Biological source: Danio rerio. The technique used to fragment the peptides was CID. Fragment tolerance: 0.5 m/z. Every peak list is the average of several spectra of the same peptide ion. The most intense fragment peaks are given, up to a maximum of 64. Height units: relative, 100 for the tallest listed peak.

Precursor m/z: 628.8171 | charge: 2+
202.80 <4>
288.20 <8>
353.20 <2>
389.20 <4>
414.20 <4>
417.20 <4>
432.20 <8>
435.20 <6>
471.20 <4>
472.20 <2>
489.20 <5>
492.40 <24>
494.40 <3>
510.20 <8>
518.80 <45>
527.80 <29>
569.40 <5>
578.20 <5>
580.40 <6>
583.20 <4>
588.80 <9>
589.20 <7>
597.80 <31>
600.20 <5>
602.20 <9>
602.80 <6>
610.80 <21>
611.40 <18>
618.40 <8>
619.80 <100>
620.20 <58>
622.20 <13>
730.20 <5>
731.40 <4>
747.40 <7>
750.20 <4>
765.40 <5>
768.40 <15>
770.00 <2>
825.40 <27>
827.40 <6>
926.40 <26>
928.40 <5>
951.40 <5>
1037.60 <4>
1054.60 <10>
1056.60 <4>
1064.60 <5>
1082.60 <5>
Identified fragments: 288.20 = y2, 414.20 = b4-H2O, 417.20 = y3-H2O, 432.20 = b4, 435.20 = y3, 471.20 = b5-H2O, 489.20 = b5, 492.40 = y4, 518.80 = y9-H2O²⁺, 527.80 = y9²⁺, 578.20 = y10²⁺, 618.40 = b6-H2O, 619.80 = prec-H2O²⁺, 747.40 = b7-H2O, 765.40 = b7, 768.40 = y6, 825.40 = y7, 926.40 = y8, 951.40 = b9-H2O, 1054.60 = y9, 1064.60 = b10-H2O, 1082.60 = b10
Match: TTQTGFEGFLR (prob. 99%)
Calculated monoisotopic mass: 1255.6197 Da | Explained intensity: 59% | Backbone bonds with an ion: 9 of 10 | Taxon: Danio rerio